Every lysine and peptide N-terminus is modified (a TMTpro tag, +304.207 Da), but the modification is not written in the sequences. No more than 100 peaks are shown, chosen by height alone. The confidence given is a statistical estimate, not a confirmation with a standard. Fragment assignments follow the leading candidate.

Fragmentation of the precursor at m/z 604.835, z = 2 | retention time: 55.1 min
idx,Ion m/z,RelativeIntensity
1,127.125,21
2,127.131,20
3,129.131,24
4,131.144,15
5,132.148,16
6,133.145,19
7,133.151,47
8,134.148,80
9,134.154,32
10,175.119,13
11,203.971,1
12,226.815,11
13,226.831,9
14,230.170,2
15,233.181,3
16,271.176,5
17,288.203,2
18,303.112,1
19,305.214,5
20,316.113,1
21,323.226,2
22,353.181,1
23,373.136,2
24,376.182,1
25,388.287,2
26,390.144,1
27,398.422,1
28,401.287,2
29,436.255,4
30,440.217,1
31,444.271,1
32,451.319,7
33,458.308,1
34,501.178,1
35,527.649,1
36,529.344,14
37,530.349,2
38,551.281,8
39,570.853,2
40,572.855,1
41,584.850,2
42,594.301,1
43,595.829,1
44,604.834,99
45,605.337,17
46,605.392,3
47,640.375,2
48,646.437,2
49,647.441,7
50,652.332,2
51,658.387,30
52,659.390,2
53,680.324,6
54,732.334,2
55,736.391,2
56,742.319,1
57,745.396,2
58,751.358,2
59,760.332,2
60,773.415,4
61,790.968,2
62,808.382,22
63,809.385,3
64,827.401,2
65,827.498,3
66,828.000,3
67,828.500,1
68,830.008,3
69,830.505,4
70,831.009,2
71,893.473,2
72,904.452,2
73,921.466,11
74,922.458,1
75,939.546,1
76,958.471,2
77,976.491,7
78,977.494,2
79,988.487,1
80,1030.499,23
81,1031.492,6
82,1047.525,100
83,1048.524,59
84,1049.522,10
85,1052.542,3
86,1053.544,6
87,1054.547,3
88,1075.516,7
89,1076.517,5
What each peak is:
y(1)	175.119
y(2)	288.203
y(3)	401.287
y(4)	458.308
y(5)	529.344
y(6)	658.387
y(7)	773.415
b(1)	436.255
b(2)	551.281
b(3)	680.324
b(4)	751.358
b(5)	808.382
b(6)	921.466
y(2)-NH3	271.176
a(3)	652.332
a(6)	893.473
precursor-H2O^2+	595.829
precursor^2+	604.834
internal DQ(+0.98)A	316.113
internal DQ(+0.98)AG	373.136
intact tag	305.214
reporter ion	127.125
reporter ion	127.131
reporter ion	129.131
reporter ion	131.144
reporter ion	132.148
reporter ion	133.145
reporter ion	133.151
reporter ion	134.148
reporter ion	134.154
y(5) M+1	530.349
precursor^2+ M+1	605.337
y(6) M+1	659.390
b(5) M+1	809.385
Suggested sequence: MDQ(+0.98)AGIIR
Assignment confidence: confident
Also possible: none in contention
Modified residues: deamidation on Q3 | Elemental formula: C45[13C]7H90N12[15N]2O16S | Backbone bonds with an ion: 7 of 7 | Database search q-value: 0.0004 | Observed mass: 1207.655 Da

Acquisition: The proteins were cleaved with trypsin. Instrument used: Orbitrap Fusion Lumos.